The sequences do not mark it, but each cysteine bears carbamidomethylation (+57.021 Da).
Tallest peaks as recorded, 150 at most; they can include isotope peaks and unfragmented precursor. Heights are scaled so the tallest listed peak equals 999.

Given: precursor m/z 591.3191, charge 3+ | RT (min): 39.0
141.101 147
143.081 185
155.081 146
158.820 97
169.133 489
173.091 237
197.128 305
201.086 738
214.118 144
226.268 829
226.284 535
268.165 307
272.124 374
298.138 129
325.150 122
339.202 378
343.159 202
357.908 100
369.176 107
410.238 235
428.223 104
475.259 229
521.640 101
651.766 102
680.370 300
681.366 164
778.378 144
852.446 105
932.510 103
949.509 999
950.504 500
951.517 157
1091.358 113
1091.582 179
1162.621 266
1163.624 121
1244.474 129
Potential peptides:
- AEAAAPVAAAPATPHAEVK: 0.90
Chemical formula: C78H126N22O25
Theoretical neutral mass: 1770.9264 Da
Share of listed intensity explained: 67%
Cleavages seen: 8 of 18
Order not fixed by the main ion series: A1-E2, A5-V7, A12-T13, P14-K19
Interpreted peaks: 680.370: y6 | 852.446: y8 | 949.509: y9 | 475.259: y9^2+ | 1091.582: y11 | 1162.621: y12 | 201.086: b2 | 272.124: b3 | 343.159: b4 | 325.150: b4-18 | 173.091: a2 | 143.081: internal AA | 169.133: internal PV-28 | 197.128: internal PV | 214.118: internal AAA | 268.165: internal APV | 339.202: internal AAPV | 410.238: internal PVAAA | 950.504: y9 isotope | 1163.624: y12 isotope

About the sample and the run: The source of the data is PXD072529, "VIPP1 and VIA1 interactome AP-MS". Organisms in this study: Synechocystis sp. PCC 6803 and Chlamydomonas reinhardtii. Conditions of this sample: extract: co-immunoprecipitation eluate, in-gel trypsin digest. Enzyme: trypsin. For these spectra the fragmentation method was HCD.